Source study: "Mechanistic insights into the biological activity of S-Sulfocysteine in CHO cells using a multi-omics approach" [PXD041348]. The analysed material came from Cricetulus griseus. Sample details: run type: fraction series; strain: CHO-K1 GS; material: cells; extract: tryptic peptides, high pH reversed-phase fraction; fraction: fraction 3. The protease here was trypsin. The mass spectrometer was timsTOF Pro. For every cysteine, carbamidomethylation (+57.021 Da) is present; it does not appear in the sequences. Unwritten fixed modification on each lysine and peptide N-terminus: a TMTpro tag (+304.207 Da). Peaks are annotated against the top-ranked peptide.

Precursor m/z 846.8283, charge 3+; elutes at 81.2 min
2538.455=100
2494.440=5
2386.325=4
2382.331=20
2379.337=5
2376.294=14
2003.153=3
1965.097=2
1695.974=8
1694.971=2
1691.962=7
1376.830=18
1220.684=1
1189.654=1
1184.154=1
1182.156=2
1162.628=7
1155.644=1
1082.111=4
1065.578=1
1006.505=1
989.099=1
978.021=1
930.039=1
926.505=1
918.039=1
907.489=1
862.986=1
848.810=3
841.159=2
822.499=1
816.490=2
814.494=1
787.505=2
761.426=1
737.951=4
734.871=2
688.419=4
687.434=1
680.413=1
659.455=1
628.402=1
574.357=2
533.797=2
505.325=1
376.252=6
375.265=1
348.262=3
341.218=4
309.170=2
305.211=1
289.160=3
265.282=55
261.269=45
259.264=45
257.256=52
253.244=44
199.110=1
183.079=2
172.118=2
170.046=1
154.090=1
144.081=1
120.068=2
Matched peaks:
2538.455: precursor
1376.830: b_7
1162.628: y_8
376.252: b_1
1082.111: y_14^2
348.262: a_1
1965.097: y_12
841.159: precursor-NH3^3
574.357: b_3
687.434: b_4
1065.578: y_7
680.413: b_7-NH3^2
926.505: y_11^2
814.494: b_10^2
Best candidate: APTLQEKPPGTETEK
How sure: 0.90
Other contenders: none
Precursor error: +4.3 ppm | Explained intensity: 29% | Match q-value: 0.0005 | Source protein: Transmembrane protein 186 (Tmem186, G3GVN1) | Observed mass: 2537.463 Da | Order not shown by the fragments: P2-T3, Q5-K7, P9-G10, T11-K15